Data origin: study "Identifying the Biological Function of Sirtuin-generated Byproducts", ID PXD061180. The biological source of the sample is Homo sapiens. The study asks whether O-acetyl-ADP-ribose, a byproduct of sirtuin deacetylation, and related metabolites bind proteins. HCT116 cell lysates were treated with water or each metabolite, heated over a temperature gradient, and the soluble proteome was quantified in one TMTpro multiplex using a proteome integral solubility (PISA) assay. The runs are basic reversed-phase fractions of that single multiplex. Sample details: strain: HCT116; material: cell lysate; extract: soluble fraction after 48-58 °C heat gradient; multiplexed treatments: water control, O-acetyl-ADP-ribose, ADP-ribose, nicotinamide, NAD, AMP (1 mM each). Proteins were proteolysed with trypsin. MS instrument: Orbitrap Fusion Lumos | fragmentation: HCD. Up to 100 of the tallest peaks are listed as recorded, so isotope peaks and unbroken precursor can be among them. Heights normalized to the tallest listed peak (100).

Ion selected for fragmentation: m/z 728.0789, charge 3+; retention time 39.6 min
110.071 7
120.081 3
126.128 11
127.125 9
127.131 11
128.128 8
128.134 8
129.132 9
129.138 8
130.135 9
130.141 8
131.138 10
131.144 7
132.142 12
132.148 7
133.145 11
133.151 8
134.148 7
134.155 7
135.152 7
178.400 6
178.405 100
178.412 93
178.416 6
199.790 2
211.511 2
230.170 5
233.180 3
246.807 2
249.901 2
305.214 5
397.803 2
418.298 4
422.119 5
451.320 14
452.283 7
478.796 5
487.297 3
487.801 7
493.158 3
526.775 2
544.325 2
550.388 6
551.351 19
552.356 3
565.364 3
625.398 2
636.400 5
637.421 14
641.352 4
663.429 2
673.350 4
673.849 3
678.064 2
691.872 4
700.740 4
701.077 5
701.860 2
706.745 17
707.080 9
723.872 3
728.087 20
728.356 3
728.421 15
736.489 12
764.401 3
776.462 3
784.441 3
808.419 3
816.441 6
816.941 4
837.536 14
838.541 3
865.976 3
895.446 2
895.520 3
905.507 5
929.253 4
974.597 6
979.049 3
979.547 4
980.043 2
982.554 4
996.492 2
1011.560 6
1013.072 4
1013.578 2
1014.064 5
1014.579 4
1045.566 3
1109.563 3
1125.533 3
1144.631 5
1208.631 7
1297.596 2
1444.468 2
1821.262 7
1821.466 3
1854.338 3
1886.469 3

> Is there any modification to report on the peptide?
Yes, a TMTpro tag on the N-terminus, oxidation on M6 and a TMTpro tag on K14.

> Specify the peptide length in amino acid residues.
Residue count: 14.

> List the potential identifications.
- [+304.2071]-FVPQEM[+15.9949]GVHTVSVK[+304.2071] | 99%

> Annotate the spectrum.
ion	m/z
Imm-H	110.071
Imm-F	120.081
reporter	126.128
reporter	127.125
reporter	127.131
reporter	128.128
reporter	128.134
reporter	129.132
reporter	129.138
reporter	130.135
reporter	130.141
reporter	131.138
reporter	131.144
reporter	132.142
reporter	132.148
reporter	133.145
reporter	133.151
reporter	134.148
reporter	134.155
reporter	135.152
whole tag	305.214
y1	451.320
b1	452.283
y6-H2O++	478.796
y6++	487.801
y2	550.388
b2	551.351
b2 iso1	552.356
y3	637.421
b9++	673.350
b9++ iso1	673.849
precursor-CH4SO+++	706.745
precursor-CH4SO+++ iso1	707.080
b10++	723.872
y4	736.489
b11-H2O++	764.401
b4	776.462
y12-CH4SO++	784.441
y12++	816.441
y12++ iso1	816.941
y5	837.536
y5 iso1	838.541
y13++	865.976
b5	905.507
y6	974.597
b7-CH4SO	1045.566
b7	1109.563
b8-CH4SO	1144.631
b8	1208.631
Further peaks fit a co-eluting peptide: [+304.2071]-SAYDSTMETMNYAQIR (3+, m/z 729.01): y4 487.297, y7 895.446, y8 996.492, y9 1125.533